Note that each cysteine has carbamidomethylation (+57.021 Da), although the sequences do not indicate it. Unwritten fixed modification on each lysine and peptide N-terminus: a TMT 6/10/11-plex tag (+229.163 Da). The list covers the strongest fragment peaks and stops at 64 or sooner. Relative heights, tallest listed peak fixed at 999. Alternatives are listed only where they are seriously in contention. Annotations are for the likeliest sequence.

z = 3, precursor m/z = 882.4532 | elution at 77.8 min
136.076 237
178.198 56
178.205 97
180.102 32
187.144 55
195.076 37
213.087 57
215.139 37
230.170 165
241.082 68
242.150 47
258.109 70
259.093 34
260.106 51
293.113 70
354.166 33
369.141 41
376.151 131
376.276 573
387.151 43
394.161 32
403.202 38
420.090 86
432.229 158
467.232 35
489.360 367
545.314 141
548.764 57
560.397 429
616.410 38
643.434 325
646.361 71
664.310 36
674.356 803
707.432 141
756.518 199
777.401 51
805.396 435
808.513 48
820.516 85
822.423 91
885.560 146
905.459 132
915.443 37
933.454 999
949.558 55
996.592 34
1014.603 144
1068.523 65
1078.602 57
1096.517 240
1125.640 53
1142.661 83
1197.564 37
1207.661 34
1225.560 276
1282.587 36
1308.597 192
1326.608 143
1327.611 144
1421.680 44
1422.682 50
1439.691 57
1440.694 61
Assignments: 376.28 y(1) +K; 489.36 y(2) +L; 560.40 y(3) +A; 707.43 y(4) +M[+15.9949]; 820.52 y(5) +L; 949.56 y(6) +E; 1078.60 y(7) +E; 432.23 b(2) +SD; 545.31 b(3) +L; 674.36 b(4) +E; 805.40 b(5) +M; 933.45 b(6) +Q; 1096.52 b(7) +Y; 1225.56 b(8) +E; 1326.61 b(9) +T; 1439.69 b(10) +L; 643.43 y(4)-CH4SO; 756.52 y(5)-CH4SO; 885.56 y(6)-CH4SO; 1014.60 y(7)-CH4SO; 1142.66 y(8)-CH4SO; 915.44 b(6)-H2O; 1308.60 b(9)-H2O; 1421.68 b(10)-H2O; 646.36 a(4); 777.40 a(5); 905.46 a(6); 1068.52 a(7); 1197.56 a(8); 187.14 int(TL-CO); 215.14 int(TL); 241.08 int(EE-H2O); 242.15 int(LQ); 258.11 int(QE); 259.09 int(EE); 260.11 int(MQ); 293.11 int(YE); 369.14 int(QEE-H2O); 376.15 int(YET-H2O); 387.15 int(QEE); 394.16 int(YET); 136.08 immonium Y; 230.17 intact tag; 1327.61 b(9) iso1; 1422.68 b(10)-H2O iso1; 1440.69 b(10) iso1
Candidate: SDLEMQYETLQEELM[+15.9949]ALK, probability 0.99
Elemental formula: C109[13C]8H191N23[15N]2O39S2 | Error: -0.1 ppm | Share of listed intensity explained: 90% | Observed mass: 2644.338 Da | Residues whose order the peaks leave open: S1-D2

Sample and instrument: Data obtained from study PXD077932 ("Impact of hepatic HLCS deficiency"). Organism(s): Mus musculus. Digested with trypsin. Instrument used: Orbitrap Fusion Lumos. Fragmentation used: HCD.